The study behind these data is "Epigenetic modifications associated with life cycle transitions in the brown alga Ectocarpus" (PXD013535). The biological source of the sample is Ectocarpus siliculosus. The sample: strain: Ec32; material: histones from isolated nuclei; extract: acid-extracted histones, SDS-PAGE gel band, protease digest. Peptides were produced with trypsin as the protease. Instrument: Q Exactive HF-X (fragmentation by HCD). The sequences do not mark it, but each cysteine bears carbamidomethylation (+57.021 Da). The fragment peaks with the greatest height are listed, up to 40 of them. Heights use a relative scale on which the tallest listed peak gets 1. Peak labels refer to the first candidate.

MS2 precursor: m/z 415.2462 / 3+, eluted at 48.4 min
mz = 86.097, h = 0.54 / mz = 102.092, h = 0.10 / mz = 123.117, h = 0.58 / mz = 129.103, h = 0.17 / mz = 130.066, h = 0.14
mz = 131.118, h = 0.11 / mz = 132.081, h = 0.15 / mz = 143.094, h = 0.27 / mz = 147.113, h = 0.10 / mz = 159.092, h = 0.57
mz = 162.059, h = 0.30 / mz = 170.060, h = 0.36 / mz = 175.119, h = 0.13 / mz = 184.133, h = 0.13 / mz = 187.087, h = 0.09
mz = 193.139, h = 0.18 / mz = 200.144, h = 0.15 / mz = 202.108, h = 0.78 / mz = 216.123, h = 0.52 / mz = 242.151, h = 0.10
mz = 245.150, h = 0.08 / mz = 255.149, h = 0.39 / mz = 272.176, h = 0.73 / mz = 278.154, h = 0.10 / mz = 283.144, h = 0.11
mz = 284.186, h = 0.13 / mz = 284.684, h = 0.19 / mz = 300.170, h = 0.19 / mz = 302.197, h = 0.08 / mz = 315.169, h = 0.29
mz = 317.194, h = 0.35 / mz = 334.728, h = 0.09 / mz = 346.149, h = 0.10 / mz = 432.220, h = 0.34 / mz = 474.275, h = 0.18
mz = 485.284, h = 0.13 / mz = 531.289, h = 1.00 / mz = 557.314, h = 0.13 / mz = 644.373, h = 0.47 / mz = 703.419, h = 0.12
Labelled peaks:
147.113,y1 +K
278.154,y2 +M
474.275,y4 +PV
703.419,y6 +TK
242.151,b2 +IQ
129.103,y1-H2O
557.314,y9-NH3(2+)
86.097,Imm-L/I
159.092,Imm-W
Peptide: IQWITKPVMK
Certainty: 99%
Modifications: none
Formula: C59H98N14O13S
Explained intensity: 19%
Bonds covered: 5 of 9
Source protein: Ribosomal protein L15 (Esi_0005_0174, D8LNT0)
Order not fixed by the main ion series: I1-Q2, W3-I4, T5-K6, P7-V8
Likely co-fragmented peptide: WLVDAAR, 2+, precursor 415.73. Ions: y1 175.119, b2 300.170, y3 317.194, y4 432.220, y5 531.289, y6 644.373